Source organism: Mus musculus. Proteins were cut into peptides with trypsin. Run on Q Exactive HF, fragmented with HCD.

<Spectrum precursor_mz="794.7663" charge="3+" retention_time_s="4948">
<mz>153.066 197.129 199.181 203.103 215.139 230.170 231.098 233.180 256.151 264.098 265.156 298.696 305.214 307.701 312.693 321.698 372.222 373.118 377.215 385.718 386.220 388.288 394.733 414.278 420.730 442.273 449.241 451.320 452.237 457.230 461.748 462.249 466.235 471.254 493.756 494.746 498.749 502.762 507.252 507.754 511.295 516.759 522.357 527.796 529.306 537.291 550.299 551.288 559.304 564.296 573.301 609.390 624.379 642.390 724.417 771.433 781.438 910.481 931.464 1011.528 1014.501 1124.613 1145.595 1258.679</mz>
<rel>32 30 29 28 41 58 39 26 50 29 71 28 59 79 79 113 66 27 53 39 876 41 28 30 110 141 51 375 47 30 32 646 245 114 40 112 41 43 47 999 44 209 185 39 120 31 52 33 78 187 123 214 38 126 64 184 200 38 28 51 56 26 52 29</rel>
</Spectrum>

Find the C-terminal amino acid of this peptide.
Lysine, K.

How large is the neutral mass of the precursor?
From (m/z − 1.00728) × 3 we get 2381.277 Da.

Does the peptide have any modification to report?
Yes. The peptide carries the following: a TMTpro tag on the N-terminus, carbamidomethylation on C5 and a TMTpro tag on K16.

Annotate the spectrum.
{"TL-H2O internal": 197.129, "TE-CO internal": 203.103, "TL internal": 215.139, "TE internal": 231.098, "b2-H2O++": 256.151, "b2++": 265.156, "tag ion": 305.214, "b3-H2O++": 312.693, "b3++": 321.698, "b4-H2O++": 377.215, "b4++": 386.220, "a1": 414.278, "b1": 442.273, "y1": 451.320, "b5-H2O++": 457.230, "b5++": 466.235, "b6-H2O++": 507.754, "b2-H2O": 511.295, "b6++": 516.759, "y2": 522.357, "b2": 529.306, "b7-H2O++": 564.296, "b7++": 573.301, "y3": 609.390, "b3-H2O": 624.379, "b3": 642.390, "y4": 724.417, "b4": 771.433, "y5": 781.438, "y6": 910.481, "b5": 931.464, "y7": 1011.528, "b6-H2O": 1014.501, "y8": 1124.613, "b7": 1145.595, "b8": 1258.679}

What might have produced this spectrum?
[+304.2071]-HSLEC[+57.0215]TLILTEGDSAK[+304.2071], very high, 99%

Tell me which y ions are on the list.
y1, y2, y3, y4, y5, y6, y7 and y8.